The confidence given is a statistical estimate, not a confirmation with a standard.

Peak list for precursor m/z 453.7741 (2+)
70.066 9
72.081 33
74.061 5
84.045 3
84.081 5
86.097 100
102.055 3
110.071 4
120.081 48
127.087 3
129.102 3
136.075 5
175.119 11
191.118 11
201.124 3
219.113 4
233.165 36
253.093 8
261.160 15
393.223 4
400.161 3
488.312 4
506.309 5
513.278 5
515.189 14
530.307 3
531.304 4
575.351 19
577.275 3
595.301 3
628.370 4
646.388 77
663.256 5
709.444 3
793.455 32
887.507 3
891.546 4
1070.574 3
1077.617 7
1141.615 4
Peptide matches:
- IFASTLVR - confident, 99%
Mods: none
Chemical formula: C42H71N11O11
Precursor mass error: +0.2 ppm
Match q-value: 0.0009
Protein: Beta-ketoacyl-[acyl-carrier-protein] synthase FabY (fabY, Q9HU15)
Protein positions: 80-87
Protein's organism: Pseudomonas aeruginosa
Order not fixed by the main ion series: S4-V7
Ions assigned: 72.081 is Imm-V | 74.061 is Imm-T | 86.097 is Imm-L/I | 120.081 is Imm-F | 175.119 is y1+ | 191.118 is internal FA-CO | 219.113 is internal FA | 233.165 is a2+ | 261.160 is b2+ | 575.351 is y5+ | 646.388 is y6+ | 793.455 is y7+

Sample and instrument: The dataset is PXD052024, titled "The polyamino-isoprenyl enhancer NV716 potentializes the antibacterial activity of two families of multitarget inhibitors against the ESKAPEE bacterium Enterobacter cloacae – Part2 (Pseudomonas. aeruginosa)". Derived from Pseudomonas aeruginosa BWHPSA046. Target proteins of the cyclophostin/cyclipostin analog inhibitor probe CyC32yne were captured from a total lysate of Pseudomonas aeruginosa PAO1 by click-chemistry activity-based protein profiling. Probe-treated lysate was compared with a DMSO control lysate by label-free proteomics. Digestion protease: trypsin. Which instrument? Q Exactive Plus. The peak lists were processed by MaxQuant, which moves fragments of known charge to their 1+ m/z.